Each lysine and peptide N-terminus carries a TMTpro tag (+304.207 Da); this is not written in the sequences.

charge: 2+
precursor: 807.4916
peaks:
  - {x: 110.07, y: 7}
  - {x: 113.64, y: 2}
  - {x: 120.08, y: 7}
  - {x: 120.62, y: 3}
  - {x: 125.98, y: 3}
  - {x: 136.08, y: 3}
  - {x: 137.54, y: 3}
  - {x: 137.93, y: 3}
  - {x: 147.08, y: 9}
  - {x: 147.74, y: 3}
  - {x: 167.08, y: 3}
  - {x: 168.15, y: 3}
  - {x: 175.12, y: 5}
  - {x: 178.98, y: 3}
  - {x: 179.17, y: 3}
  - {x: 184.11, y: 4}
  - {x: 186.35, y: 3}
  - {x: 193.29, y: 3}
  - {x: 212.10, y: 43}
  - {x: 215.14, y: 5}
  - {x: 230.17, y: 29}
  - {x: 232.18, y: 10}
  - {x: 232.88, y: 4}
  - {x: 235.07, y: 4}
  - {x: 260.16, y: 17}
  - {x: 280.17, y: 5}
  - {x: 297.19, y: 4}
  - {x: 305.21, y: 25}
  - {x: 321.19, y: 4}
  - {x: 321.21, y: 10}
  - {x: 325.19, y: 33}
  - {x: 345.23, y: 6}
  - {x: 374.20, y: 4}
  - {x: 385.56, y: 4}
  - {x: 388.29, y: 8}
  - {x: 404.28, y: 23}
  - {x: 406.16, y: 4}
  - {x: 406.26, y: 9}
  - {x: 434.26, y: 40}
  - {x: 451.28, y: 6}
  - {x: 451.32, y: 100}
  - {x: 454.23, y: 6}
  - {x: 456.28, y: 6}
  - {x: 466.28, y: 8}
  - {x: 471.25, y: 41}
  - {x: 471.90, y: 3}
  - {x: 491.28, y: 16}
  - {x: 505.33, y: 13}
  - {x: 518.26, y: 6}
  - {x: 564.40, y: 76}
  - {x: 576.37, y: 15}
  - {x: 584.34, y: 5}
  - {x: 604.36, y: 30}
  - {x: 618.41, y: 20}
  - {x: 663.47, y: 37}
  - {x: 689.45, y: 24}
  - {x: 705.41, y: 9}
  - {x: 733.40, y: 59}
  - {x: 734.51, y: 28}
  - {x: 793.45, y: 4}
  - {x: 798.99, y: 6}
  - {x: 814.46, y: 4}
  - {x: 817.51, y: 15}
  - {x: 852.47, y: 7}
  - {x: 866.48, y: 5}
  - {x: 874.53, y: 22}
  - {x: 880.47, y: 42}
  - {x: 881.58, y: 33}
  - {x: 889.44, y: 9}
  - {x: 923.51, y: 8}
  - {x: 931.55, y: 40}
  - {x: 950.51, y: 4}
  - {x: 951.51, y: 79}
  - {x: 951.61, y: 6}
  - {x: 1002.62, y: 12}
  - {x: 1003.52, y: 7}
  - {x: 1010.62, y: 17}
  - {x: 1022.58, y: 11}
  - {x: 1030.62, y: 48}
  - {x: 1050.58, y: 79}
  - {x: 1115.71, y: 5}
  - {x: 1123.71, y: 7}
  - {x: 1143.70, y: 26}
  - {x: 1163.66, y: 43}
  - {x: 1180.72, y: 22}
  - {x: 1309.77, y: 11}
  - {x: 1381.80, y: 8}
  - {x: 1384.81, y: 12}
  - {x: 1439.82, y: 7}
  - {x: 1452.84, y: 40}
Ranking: {"EGLEFAVIK": "99%"}
PTMs: only the fixed ones
Monoisotopic mass: 1612.9685 Da
Matched intensity: 53%
Bond coverage: 8 of 8
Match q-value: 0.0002
Protein: Pseudouridylate synthase 1 homolog (Pus1, Q9WU56)
Taxon: Mus musculus
Observed mass: 1612.969 Da
Fragment ions: y1 451.32, y2 564.40, y3 663.47, y4 734.51, y5 881.58, y6 1010.62, y7 1123.71, y8 1180.72, b1 434.26, b2 491.28, b3 604.36, b4 733.40, b5 880.47, b6 951.51, b7 1050.58, b8 1163.66, a1 406.26, a3 576.37, a4 705.41, a5 852.47, a6 923.51, a7 1022.58, Imm-F 120.08, cleaved tag 305.21

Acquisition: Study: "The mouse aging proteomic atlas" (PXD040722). The sample comes from Mus musculus. Sample conditions: strain: C57BL/6J; genotype: wild type; mixed in run: ages 6, 15, 24 and 30 months. Digestion protease: trypsin. Measurements were performed with Orbitrap Fusion Lumos as the instrument.